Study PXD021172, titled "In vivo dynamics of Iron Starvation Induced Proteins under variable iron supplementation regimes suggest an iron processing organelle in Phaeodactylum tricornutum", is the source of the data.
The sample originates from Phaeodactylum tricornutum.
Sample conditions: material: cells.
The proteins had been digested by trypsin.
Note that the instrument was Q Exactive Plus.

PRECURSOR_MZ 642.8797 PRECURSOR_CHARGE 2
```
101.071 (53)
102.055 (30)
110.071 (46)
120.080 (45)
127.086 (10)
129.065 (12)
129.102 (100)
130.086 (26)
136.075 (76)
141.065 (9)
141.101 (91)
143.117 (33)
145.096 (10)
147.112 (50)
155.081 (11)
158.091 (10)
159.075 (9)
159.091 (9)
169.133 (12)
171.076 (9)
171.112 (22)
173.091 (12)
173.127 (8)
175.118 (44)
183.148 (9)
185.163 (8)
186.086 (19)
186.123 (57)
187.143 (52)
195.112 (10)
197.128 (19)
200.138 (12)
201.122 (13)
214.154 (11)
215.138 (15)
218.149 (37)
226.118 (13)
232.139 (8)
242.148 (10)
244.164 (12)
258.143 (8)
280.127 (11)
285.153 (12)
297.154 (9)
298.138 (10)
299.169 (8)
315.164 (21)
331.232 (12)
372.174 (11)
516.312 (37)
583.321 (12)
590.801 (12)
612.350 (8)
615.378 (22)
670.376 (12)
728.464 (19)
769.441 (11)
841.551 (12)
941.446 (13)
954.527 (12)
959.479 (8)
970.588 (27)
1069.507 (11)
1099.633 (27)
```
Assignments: 129.102 = y1-H2O | 186.123 = b1 | 101.071 = Imm-Q | 147.112 = y1 | 218.149 = y2 | 516.312 = y5 | 102.055 = Imm-E | 970.588 = y9 | 1099.633 = y10 | 130.086 = y1-NH3 | 615.378 = y6 | 315.164 = b2 | 728.464 = y7 | 201.122 = y2-NH3 | 670.376 = b5 | 200.138 = y2-H2O | 285.153 = VGQ internal | 954.527 = b8 | 331.232 = y3 | 841.551 = y8 | 769.441 = b6 | 372.174 = EEL internal | 298.138 = b2-NH3 | 297.154 = b2-H2O | 299.169 = GQI internal
Putative IDs:
1) (cam)-KEELLVGQIAK (confidence 75%)
2) K(cam)EELLVGQIAK (confidence 15%)
Protein match: Chaperone protein dnaK (dnaK, A0T0H7); Species: Phaeodactylum tricornutum